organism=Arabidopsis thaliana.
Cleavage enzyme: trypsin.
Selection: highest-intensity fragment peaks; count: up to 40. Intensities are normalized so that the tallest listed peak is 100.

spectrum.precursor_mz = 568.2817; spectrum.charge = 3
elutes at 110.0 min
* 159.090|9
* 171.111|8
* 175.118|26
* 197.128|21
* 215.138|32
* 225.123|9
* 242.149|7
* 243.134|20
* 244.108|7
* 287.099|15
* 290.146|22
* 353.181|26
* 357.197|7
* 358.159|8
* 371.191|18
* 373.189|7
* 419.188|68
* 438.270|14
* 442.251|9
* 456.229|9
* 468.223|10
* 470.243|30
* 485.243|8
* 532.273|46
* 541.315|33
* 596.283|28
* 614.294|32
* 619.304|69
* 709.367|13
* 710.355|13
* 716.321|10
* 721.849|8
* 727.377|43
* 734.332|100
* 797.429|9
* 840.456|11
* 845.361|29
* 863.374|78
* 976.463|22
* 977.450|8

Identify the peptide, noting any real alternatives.
EIQWGLLEDSLEDR (very strong, 99%)

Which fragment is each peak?
immonium W	159.090
int(GL)	171.111
y(1)	175.118
a(2)	215.138
b(2)-H2O	225.123
int(IQ)	242.149
b(2)	243.134
int(WG)	244.108
y(2)	290.146
b(3)-H2O	353.181
int(LED)	358.159
b(3)	371.191
y(3)	419.188
y(4)	532.273
b(5)-H2O	596.283
b(5)	614.294
y(5)	619.304
b(6)-H2O	709.367
b(6)-NH3	710.355
y(6)-H2O	716.321
y(12)-H2O^2	721.849
b(6)	727.377
y(6)	734.332
b(7)	840.456
y(7)-H2O	845.361
y(7)	863.374
y(8)	976.463

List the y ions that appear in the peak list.
y1, y2, y3, y4, y5, y6, y7 and y8.